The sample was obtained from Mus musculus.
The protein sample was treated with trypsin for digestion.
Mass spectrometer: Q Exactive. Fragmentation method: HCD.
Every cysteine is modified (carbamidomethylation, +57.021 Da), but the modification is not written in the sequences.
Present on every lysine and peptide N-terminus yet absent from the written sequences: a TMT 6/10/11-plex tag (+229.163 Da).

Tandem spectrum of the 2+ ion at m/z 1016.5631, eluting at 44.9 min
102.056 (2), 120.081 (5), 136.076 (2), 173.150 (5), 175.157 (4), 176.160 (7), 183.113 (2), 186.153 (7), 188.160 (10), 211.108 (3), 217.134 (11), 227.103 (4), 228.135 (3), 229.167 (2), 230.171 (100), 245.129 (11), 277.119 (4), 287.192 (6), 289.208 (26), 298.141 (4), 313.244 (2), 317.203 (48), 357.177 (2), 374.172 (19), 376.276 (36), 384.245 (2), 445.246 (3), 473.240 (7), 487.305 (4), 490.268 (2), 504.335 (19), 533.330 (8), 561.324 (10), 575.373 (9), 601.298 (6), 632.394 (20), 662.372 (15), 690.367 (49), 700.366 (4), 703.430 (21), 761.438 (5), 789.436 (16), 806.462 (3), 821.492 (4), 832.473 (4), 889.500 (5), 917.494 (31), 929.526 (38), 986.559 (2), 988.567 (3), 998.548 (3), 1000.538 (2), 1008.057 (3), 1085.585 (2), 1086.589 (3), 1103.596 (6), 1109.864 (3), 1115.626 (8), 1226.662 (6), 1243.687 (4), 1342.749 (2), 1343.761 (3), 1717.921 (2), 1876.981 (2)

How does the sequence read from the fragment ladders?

The neutral mass of the precursor (m/z 1016.5631, 2+) is 2031.112 Da.

The y ions, taken from the C-terminus, build up from water plus a proton (19.018):
y1 376.276: +357.258 = K(+229.16)
y2 504.335: +128.059 = Q
y3 575.373: +71.038 = A
y4 632.394: +57.021 = G
y5 703.430: +71.036 = A
y6 832.473: +129.043 = E
y7 929.526: +97.053 = P
y9 1115.626: +186.100 = a mass that would fit S + V
y10 1243.687: +128.061 = Q
y11 1342.749: +99.062 = V
Remaining mass between the last y ion and MH+: 689.37 = a gap of unknown composition

Starting from a proton (1.007), the b series reads from the N-terminus:
b1 317.203: +316.196 = S with the terminal +229.16
b3 561.324: +244.121 = a mass that would fit F + P, or L/I + M
b4 690.367: +129.043 = E
b5 789.436: +99.069 = V
b6 917.494: +128.058 = Q
b8 1103.596: +186.102 = a mass that would fit S + V

Together the steps give S[244.121]EVQ[186.102]PEAGAQK, with each open stretch written as its mass.

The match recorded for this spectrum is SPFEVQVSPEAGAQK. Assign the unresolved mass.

Gap 244.121 -> PF (244.121)
Gap 186.102 -> VS (186.100)
The whole peptide comes to 2031.104 Da, against 2031.112 measured.

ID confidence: 99%
Labelled peaks:
| m/z | ion |
|---|---|
| 102.056 | imm E |
| 120.081 | imm F |
| 217.134 | internal PF-CO |
| 227.103 | internal PE |
| 228.135 | internal VQ |
| 230.171 | cleaved tag |
| 245.129 | internal PF |
| 277.119 | internal FE |
| 289.208 | a1 |
| 298.141 | internal PEA |
| 317.203 | b1 |
| 357.177 | internal EVQ |
| 374.172 | internal PFE |
| 376.276 | y1 |
| 473.240 | internal PFEV |
| 487.305 | y2-NH3 |
| 504.335 | y2 |
| 533.330 | a3 |
| 561.324 | b3 |
| 575.373 | y3 |
| 601.298 | internal PFEVQ |
| 632.394 | y4 |
| 662.372 | a4 |
| 690.367 | b4 |
| 700.366 | internal PFEVQV |
| 703.430 | y5 |
| 761.438 | a5 |
| 789.436 | b5 |
| 832.473 | y6 |
| 889.500 | a6 |
| 917.494 | b6 |
| 929.526 | y7 |
| 998.548 | b7-H2O |
| 1008.057 | p-NH3²⁺ |
| 1085.585 | b8-H2O |
| 1086.589 | b8-H2O 13C |
| 1103.596 | b8 |
| 1115.626 | y9 |
| 1226.662 | y10-NH3 |
| 1243.687 | y10 |
| 1342.749 | y11 |
| 1343.761 | y11 13C |